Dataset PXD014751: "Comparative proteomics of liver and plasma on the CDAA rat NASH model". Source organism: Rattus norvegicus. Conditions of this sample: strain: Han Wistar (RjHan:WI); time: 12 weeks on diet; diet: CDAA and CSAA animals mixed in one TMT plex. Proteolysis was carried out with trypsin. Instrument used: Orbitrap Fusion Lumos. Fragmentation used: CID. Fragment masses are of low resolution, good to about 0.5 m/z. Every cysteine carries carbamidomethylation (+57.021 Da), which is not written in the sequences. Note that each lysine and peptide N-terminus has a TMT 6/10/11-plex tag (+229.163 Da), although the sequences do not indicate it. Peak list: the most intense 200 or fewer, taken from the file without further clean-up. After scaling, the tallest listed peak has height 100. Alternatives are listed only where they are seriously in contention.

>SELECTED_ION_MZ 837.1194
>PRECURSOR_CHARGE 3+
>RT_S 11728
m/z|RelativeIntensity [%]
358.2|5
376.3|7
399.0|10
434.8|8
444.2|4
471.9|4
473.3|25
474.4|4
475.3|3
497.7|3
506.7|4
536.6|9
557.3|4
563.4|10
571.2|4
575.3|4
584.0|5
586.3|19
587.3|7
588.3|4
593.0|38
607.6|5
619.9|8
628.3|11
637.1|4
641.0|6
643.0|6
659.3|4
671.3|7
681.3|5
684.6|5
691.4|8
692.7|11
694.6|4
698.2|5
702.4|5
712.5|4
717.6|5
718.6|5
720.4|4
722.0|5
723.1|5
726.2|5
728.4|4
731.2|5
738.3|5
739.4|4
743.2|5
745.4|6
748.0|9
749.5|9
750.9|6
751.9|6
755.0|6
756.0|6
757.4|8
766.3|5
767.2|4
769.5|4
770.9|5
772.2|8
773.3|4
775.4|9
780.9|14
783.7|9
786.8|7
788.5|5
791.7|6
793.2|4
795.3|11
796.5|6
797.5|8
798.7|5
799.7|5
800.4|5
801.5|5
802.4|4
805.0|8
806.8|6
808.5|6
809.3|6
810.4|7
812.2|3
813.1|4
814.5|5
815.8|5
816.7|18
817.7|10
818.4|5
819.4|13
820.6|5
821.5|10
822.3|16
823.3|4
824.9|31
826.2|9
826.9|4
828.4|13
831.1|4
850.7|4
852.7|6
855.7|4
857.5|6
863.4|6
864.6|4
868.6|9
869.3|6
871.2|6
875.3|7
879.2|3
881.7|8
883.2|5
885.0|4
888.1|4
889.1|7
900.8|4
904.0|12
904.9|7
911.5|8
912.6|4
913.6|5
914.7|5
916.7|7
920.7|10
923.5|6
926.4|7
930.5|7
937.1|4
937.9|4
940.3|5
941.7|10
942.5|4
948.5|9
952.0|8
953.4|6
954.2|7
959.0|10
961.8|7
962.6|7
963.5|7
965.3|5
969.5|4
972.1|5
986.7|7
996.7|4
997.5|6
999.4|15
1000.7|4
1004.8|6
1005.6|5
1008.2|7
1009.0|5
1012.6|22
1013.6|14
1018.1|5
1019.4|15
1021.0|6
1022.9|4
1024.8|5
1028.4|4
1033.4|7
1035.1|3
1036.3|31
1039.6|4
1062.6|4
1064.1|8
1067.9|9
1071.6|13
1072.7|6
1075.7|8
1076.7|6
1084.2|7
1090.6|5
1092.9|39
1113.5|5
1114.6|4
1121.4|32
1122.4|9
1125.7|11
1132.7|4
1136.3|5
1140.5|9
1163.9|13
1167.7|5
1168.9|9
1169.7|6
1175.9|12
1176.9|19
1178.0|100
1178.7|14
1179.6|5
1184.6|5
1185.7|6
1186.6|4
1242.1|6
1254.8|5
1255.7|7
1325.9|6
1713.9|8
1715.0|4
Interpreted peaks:
358.2	b1
399.0	y5++
473.3	b2
474.4	b2 13C
563.4	y8++
586.3	b3
587.3	b3 13C
593.0	b9++
628.3	b10++ or y9++
692.7	b11++
749.5	b12++
797.5	b5
821.5	y13++
868.6	b6
911.5	y6
912.6	y6 13C
999.4	b7
1012.6	y7
1013.6	y7 13C
1019.4	y17++
1036.3	b15++
1092.9	b16++
1113.5	b8
1114.6	b8 13C
1121.4	b17++
1125.7	y8
1168.9	b18-H2O++
1178.0	b18++
1184.6	b9
1254.8	y9
1325.9	y10
1713.9	b14
1715.0	b14 13C
Ranking: {"QDLPNAMNAAEITDKLGLH": "very strong"}
Mass error: -1.9 ppm
Intensity explained: 32%
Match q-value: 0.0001
Specificity: one end was not made by the enzyme
Order taken from the database: P4-N5